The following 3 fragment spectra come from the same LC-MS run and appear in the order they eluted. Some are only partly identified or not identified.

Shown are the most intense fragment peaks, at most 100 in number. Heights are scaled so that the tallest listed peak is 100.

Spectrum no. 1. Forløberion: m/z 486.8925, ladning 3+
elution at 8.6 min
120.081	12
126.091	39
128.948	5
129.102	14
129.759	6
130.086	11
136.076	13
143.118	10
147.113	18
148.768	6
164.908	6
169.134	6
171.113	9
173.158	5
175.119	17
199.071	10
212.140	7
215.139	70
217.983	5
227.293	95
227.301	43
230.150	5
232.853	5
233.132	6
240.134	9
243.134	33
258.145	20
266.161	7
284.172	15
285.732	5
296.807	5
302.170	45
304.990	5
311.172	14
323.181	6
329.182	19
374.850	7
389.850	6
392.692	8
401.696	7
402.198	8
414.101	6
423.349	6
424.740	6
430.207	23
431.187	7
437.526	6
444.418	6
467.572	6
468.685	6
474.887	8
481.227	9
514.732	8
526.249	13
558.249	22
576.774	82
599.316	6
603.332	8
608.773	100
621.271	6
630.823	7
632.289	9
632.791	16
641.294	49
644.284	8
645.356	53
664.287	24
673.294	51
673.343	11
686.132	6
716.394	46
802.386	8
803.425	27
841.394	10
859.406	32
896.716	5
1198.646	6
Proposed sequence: IETSYM(+15.99)DGTNRR
Est. probability: 90%
Cleavages seen: 6 of 11; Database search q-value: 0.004
Interpreted peaks: {"imm Y": 136.08, "y1": 175.12, "a2": 215.14, "b2": 243.13, "y5^2": 302.17, "y8^2": 514.73, "y9-64^2": 526.25, "y9^2": 558.25, "y10-64^2": 576.77, "y5": 603.33, "y10^2": 608.77, "y11-64^2": 641.29, "y11-18^2": 664.29, "y11^2": 673.29}

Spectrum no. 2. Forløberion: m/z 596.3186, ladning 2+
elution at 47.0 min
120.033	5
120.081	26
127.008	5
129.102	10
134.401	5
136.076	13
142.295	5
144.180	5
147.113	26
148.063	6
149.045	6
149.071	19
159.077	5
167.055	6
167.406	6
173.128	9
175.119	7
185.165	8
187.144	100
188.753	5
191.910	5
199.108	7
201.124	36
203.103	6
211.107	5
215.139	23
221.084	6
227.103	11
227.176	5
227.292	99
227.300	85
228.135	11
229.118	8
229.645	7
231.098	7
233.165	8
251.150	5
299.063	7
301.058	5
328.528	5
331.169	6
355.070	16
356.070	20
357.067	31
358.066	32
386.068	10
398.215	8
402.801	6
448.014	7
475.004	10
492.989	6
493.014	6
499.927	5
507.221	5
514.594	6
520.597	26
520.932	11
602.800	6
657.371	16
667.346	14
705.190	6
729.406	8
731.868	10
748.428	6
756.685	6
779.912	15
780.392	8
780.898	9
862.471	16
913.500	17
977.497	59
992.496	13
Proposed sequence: unassigned

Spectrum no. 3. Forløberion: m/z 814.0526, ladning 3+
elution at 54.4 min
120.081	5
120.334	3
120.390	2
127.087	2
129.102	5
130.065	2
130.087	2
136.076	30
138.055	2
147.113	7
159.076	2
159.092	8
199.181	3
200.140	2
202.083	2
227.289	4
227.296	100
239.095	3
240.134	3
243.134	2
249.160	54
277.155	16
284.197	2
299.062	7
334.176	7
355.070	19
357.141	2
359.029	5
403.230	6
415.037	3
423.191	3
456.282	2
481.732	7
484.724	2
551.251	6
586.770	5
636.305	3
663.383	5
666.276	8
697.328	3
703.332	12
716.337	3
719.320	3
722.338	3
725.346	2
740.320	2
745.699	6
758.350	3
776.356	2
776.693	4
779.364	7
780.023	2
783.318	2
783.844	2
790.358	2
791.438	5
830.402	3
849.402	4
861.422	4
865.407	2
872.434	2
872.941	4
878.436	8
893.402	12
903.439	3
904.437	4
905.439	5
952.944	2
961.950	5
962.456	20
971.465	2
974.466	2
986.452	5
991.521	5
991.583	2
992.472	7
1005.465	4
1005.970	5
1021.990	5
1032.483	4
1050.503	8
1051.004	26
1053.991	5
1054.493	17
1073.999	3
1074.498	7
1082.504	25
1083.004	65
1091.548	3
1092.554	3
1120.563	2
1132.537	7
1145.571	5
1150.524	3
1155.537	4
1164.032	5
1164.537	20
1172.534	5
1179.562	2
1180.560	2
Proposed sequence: IYGPSDSASRDLWVNIDQM(+15.99)EK
Est. probability: 99%
Cleavages seen: 14 of 20; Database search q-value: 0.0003
Interpreted peaks: {"y1-18": 129.10, "y1-17": 130.09, "imm Y": 136.08, "y1": 147.11, "imm W": 159.09, "a2": 249.16, "b2": 277.16, "b3": 334.18, "internal-GPSD": 357.14, "y3": 423.19, "y4": 551.25, "y5": 666.28, "b13-17^2": 716.34, "y20^3": 776.36, "y20^3 isotope": 776.69, "y6": 779.36, "y15-64^2": 872.43, "y15-64^2 isotope": 872.94, "y7": 893.40, "y15^2": 904.44, "y16-18^2": 952.94, "y16^2": 961.95, "y8-18": 974.47, "y8": 992.47, "y17^2": 1005.47, "y17^2 isotope": 1005.97, "y18-64^2": 1021.99, "y19-64^2": 1050.50, "y18^2": 1053.99, "b19-18^2": 1074.00, "b19-17^2": 1074.50, "y19^2": 1082.50, "b19^2": 1083.00, "y20^2": 1164.03}

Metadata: Source organism: Homo sapiens. Carotid endarterectomy specimens from symptomatic and asymptomatic patients were dissected into the maximally diseased plaque zone and adjacent marginal zones. Extracellular vesicles were isolated from each region and profiled by label-free proteomics alongside a subset of intact tissues. The aim is to see how the plaque vesicle proteome differs by symptom status and tissue region. Protein cleavage by trypsin. Mass spectrometer Orbitrap Exploris 480, fragmentation HCD.